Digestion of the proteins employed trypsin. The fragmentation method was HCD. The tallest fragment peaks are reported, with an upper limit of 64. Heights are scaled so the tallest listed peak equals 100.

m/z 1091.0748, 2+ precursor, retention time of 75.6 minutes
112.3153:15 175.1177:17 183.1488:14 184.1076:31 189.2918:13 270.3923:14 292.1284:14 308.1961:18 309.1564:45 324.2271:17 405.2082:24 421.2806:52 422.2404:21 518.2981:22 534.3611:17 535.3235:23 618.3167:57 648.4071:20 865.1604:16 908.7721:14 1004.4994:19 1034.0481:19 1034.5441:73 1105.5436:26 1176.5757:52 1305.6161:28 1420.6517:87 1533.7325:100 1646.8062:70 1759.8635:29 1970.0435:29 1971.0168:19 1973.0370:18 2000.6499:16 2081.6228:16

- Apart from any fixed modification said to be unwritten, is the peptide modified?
  No, there is none to report.

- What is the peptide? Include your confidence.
  NPPIIILDEATSALDNVTER
Confidence: high, 99%

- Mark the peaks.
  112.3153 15 none
175.1177 17 y1
183.1488 14 none
184.1076 31 a2
189.2918 13 none
270.3923 14 none
292.1284 14 b3-NH3
308.1961 18 internal PPI
309.1564 45 b3
324.2271 17 internal PII
405.2082 24 y3
421.2806 52 internal PPII
422.2404 21 b4
518.2981 22 b5-NH3
534.3611 17 internal PPIII
535.3235 23 b5
618.3167 57 y5
648.4071 20 b6
865.1604 16 none
908.7721 14 none
1004.4994 19 y9
1034.0481 19 y19 2+
1034.5441 73 none
1105.5436 26 y10
1176.5757 52 y11
1305.6161 28 y12
1420.6517 87 y13
1533.7325 100 y14
1646.8062 70 y15
1759.8635 29 none
1970.0435 29 y18
1971.0168 19 none
1973.0370 18 none
2000.6499 16 none
2081.6228 16 none

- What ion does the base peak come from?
  At m/z 1533.7325 the ion is y14, which denotes the last 14 residues (LDEATSALDNVTER), charge 1+.

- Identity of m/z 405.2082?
  m/z 405.2082 represents y3, namely the last 3 residues (TER), charge 1+.

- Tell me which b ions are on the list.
  b3, b4, b5 and b6.